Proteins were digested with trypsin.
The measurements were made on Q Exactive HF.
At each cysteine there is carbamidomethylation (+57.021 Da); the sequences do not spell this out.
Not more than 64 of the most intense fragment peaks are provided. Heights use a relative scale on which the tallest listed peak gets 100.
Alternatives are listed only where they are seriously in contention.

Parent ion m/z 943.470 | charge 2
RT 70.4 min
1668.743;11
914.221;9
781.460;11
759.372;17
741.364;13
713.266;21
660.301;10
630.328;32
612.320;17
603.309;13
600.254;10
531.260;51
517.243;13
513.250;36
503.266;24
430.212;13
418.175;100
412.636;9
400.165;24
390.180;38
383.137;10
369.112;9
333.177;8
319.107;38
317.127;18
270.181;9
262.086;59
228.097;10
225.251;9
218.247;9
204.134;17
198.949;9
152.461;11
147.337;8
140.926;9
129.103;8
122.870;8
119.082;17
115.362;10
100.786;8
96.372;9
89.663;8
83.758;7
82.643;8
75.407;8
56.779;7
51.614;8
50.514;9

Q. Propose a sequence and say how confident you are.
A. TCGVIVEPIQGEGGVGEGK
Confidence in the match: 0.99

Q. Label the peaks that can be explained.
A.
204.134: y2+
333.177: y3+
603.309: y7+
262.086: b2+
319.107: b3+
418.175: b4+
531.260: b5+
630.328: b6+
759.372: b7+
129.103: y1-H2O+
400.165: b4-H2O+
513.250: b5-H2O+
612.320: b6-H2O+
741.364: b7-H2O+
390.180: a4+
503.266: a5+
270.181: internal GVI
317.127: internal CGV
430.212: internal CGVI

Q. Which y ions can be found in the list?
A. y2, y3 and y7.